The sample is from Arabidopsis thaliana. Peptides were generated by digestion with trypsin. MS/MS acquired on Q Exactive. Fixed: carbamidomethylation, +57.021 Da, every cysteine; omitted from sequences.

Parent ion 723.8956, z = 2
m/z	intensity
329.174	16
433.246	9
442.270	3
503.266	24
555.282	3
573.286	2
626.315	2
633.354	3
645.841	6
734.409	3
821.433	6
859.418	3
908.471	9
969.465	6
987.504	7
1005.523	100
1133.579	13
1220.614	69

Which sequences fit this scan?
LISGAPSSTSIATNK, confident

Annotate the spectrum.
mz,ion
433.246,y4
442.270,b5
503.266,y10++
573.286,int PSSTSI
633.354,y6
734.409,y7
821.433,y8
908.471,y9
987.504,y10-H2O
1005.523,y10
1133.579,y12
1220.614,y13

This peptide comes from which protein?
Uncharacterized protein (AXX17_At3g04370, A0A178V5M3), residues 55 to 69; number of other genes with the same peptide: 3.

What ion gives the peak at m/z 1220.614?
The peak at m/z 1220.614 is the ion y13, which here means the last 13 residues (SGAPSSTSIATNK), charge 1+.

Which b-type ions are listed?
b5.